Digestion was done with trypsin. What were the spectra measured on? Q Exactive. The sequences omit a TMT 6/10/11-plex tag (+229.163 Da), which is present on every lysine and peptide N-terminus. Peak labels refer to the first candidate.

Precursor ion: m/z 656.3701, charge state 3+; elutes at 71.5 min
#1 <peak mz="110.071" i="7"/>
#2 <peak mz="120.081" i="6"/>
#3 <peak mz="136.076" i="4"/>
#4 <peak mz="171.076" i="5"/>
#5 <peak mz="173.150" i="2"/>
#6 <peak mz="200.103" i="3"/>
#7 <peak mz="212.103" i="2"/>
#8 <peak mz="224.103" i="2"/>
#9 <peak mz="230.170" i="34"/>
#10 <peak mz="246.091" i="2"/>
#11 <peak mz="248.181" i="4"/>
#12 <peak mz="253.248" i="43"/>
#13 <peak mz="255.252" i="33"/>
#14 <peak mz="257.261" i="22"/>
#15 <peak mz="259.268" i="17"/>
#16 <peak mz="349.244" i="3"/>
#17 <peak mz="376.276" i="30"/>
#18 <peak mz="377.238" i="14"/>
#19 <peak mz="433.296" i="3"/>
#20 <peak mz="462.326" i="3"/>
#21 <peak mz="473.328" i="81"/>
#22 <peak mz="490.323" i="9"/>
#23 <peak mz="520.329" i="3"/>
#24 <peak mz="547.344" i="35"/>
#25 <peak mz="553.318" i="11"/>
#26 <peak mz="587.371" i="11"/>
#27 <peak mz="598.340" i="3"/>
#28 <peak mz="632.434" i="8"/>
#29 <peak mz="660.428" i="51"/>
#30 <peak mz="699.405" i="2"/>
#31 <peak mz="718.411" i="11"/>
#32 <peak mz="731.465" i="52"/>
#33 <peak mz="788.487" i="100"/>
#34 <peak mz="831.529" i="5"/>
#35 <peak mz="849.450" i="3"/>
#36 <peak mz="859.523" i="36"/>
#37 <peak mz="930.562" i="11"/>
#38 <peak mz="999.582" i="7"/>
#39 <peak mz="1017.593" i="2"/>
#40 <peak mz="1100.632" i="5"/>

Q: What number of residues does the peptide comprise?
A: Number of residues: 15.

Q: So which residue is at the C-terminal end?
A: K (lysine).

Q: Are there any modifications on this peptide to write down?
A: No, nothing to report.

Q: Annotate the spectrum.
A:
| m/z | ion |
|---|---|
| 376.276 | y1 +K |
| 473.328 | y2 +P |
| 587.371 | y3 +N |
| 718.411 | y4 +M |
| 849.450 | y5 +M |
| 377.238 | b1 +F |
| 490.323 | b2 +I |
| 547.344 | b3 +G |
| 660.428 | b4 +I |
| 731.465 | b5 +A |
| 788.487 | b6 +G |
| 859.523 | b7 +A |
| 930.562 | b8 +A |
| 1017.593 | b9 +S |
| 999.582 | b9-H2O |
| 1100.632 | b10-H2O |
| 349.244 | a1 |
| 462.326 | a2 |
| 632.434 | a4 |
| 831.529 | a7 |
| 200.103 | int AGA |
| 212.103 | int NP |
| 246.091 | int MN |
| 120.081 | F immonium |
| 230.170 | tag ion |

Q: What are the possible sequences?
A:
  FIGIAGAASTMMNPK | 0.99